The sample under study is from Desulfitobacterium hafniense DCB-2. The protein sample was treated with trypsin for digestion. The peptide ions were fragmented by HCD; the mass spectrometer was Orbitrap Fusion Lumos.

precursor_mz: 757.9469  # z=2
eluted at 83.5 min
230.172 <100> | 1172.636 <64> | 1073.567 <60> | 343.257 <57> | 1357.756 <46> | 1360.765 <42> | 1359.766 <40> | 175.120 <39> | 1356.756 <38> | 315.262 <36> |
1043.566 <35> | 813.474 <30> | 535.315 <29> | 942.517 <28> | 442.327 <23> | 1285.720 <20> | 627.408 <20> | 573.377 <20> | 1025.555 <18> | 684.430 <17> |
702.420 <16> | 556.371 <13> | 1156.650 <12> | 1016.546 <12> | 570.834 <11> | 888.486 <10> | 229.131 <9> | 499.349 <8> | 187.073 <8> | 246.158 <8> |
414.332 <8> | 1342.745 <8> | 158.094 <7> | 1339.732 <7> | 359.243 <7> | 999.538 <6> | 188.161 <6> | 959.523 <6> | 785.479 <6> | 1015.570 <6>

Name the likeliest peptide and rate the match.
(+229.16)-LVGGAGEETIIAR (almost certain)

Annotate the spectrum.
| m/z | ion |
|---|---|
| 158.094 | y1-NH3 |
| 175.120 | y1 |
| 187.073 | internal GE |
| 229.131 | y2-NH3 |
| 230.172 | tag ion |
| 246.158 | y2 |
| 315.262 | a1 |
| 343.257 | b1 |
| 359.243 | y3 |
| 414.332 | a2 |
| 442.327 | b2 |
| 499.349 | b3 |
| 556.371 | b4 |
| 573.377 | y5 |
| 627.408 | b5 |
| 684.430 | b6 |
| 702.420 | y6 |
| 785.479 | a7 |
| 813.474 | b7 |
| 888.486 | y8 |
| 942.517 | b8 |
| 959.523 | y9 |
| 1015.570 | a9 |
| 1016.546 | y10 |
| 1025.555 | b9-H2O |
| 1043.566 | b9 |
| 1073.567 | y11 |
| 1156.650 | b10 |
| 1172.636 | y12 |

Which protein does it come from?
Flotillin-like protein FloA (floA, B8FYJ9), residues 165 to 177.

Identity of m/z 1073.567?
At m/z 1073.567 the ion is y11, which denotes the last 11 residues (GGAGEETIIAR), charge 1+.

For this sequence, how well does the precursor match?
Theoretical m/z 757.9406; mass error +8.3 ppm.

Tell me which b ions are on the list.
b1, b2, b3, b4, b5, b6, b7, b8, b9 and b10.